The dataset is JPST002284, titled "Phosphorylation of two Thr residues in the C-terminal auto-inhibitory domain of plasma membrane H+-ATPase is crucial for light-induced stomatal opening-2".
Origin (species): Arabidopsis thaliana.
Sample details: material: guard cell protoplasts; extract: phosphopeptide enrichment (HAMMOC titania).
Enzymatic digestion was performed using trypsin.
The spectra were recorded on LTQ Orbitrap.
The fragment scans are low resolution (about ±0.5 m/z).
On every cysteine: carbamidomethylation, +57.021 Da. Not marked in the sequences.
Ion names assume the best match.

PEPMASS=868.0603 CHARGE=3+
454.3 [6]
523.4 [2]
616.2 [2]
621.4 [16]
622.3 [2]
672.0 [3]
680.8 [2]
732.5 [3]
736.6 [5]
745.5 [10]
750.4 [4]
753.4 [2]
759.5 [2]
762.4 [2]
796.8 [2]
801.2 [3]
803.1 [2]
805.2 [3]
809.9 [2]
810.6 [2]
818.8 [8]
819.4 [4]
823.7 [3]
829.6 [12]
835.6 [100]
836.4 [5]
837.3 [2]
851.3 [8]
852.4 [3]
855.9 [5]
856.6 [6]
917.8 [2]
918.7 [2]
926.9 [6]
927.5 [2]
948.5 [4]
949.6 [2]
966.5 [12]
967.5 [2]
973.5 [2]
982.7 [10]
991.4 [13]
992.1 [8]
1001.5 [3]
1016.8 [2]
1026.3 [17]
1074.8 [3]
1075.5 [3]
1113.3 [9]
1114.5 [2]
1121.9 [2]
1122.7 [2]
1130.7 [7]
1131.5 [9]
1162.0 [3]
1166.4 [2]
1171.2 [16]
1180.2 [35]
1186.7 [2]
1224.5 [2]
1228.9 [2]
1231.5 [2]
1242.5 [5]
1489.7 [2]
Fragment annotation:
mz,ion
454.3,y4
523.4,y5-H3PO4
621.4,y5
622.3,y5 iso1
745.5,b13++
750.4,y6
753.4,y7-H3PO4
759.5,b7
818.8,b14++
835.6,parent-H3PO4+++
851.3,y7
852.4,y7 iso1
926.9,b16++
948.5,y8-H2O
949.6,y8-H2O iso1
966.5,y8
967.5,y8 iso1
982.7,b17-H2O++
991.4,b17++
1001.5,b9
1026.3,b18-H3PO4++
1113.3,y9
1114.5,y9 iso1
1130.7,b10
1131.5,b20-H3PO4++
1171.2,b20-H2O++
1180.2,b20++
1242.5,y10
1489.7,b13
Best candidate: VISKDSEIEETEEFDTES(ph)PLPK
Estimated probability: 99%
Calculated monoisotopic mass: 2601.1623 Da; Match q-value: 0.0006; Precursor neutral mass: 2601.159 Da